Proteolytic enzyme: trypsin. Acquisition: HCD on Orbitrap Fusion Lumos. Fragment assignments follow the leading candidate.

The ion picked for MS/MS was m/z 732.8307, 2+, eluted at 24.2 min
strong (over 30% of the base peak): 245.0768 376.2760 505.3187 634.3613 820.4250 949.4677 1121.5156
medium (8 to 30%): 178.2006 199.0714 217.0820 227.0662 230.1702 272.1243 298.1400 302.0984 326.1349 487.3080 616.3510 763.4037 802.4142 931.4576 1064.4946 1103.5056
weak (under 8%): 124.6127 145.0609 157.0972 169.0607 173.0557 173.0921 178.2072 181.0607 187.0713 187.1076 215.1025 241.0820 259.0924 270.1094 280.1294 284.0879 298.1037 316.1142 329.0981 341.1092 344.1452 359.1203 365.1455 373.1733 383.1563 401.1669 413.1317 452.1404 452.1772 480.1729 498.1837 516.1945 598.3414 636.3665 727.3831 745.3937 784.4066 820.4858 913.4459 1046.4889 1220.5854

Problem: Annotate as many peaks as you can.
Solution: 376.2760 is y1, 505.3187 is y2, 634.3613 is y3, 763.4037 is y4, 820.4250 is y5, 949.4677 is y6, 1064.4946 is y7, 1121.5156 is y8, 1220.5854 is y9, 245.0768 is b2, 344.1452 is b3, 401.1669 is b4, 516.1945 is b5, 487.3080 is y2-H2O, 616.3510 is y3-H2O, 745.3937 is y4-H2O, 802.4142 is y5-H2O, 931.4576 is y6-H2O, 1046.4889 is y7-H2O, 1103.5056 is y8-H2O, 227.0662 is b2-H2O, 326.1349 is b3-H2O, 383.1563 is b4-H2O, 498.1837 is b5-H2O, 217.0820 is a2, 373.1733 is a4, 145.0609 is GD-CO internal, 157.0972 is VG internal, 169.0607 is EG-H2O internal, 173.0557 is GD internal, 187.0713 is EG internal, 187.1076 is DV-CO internal, 215.1025 is DV internal, 241.0820 is EE-H2O internal, 259.0924 is EE internal, 272.1243 is DVG internal, 284.0879 is GDE-H2O internal, 298.1037 is EGE-H2O internal, 302.0984 is GDE internal, 316.1142 is EGE internal, 359.1203 is GDEG internal, 230.1702 is tag ion

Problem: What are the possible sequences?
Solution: EDVGDEGEEEK(+229.16)
Confidence: near certain
Lower-ranked matches: none in contention

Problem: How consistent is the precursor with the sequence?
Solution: Theory gives m/z 732.8306; the error is then +0.1 ppm.